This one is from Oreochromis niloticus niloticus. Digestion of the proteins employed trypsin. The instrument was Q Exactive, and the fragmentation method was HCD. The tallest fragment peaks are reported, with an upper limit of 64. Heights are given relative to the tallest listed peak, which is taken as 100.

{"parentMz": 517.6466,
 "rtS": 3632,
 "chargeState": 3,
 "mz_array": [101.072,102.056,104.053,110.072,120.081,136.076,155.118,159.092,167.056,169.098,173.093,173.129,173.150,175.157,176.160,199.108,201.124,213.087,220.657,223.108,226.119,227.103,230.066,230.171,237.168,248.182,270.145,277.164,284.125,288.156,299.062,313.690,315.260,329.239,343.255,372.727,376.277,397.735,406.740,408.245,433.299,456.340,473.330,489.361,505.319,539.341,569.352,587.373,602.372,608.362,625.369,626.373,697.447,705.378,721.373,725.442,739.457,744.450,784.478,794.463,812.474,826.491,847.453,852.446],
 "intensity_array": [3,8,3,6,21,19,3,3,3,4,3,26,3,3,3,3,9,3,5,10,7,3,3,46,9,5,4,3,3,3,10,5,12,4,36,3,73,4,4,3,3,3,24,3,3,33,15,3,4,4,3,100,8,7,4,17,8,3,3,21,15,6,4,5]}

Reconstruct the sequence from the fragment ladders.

From precursor m/z 517.6466 and charge 3+, the neutral mass comes to 1549.918 Da.

y ladder, read from the C-terminal end, beginning with water plus a proton (19.018):
y1 376.277: +357.259 = K(+229.16)
y2 539.341: +163.064 = Y
y4 739.457: +200.116 = a gap that could be L/I + S, or T + V
y5 826.491: +87.034 = S
The whole peptide (MH+) lies 724.43 above the last y ion, matching an unread stretch

Start at 1.007 (a proton) and follow the b series from the N-terminus:
b1 343.255: +342.248 = L/I with the terminal +229.16
b3 569.352: +226.097 = a gap that could be E + P
b4 626.373: +57.021 = G
b5 725.442: +99.069 = V
b6 812.474: +87.032 = S

What the steps support is (tmt)-L[226.097 Da]GVS[200.116 Da]YK(tmt); they leave the rest open. L stands for leucine or isoleucine, which have the same mass.

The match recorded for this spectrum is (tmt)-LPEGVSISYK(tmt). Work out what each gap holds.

PE weighs 226.095, for the gap of 226.097.
IS weighs 200.116, for the gap of 200.116.
Total: 1549.912 Da calculated, 1549.918 Da from the precursor.

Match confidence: 0.99
Explained peaks:
626.37 b4
376.28 y1
230.17 cleaved tag
343.26 b1
539.34 y2
173.13 int(SI-CO)
794.46 b6-H2O
136.08 imm Y
725.44 b5
569.35 b3
812.47 b6
315.26 a1
201.12 int(SI)
697.45 a5
739.46 y4
102.06 imm E
826.49 y5
313.69 y3++
608.36 b4-H2O
270.15 int(SIS-H2O)
227.10 int(PE)
288.16 int(SIS)
284.13 int(PEG)
784.48 a6
199.11 int(PE-CO)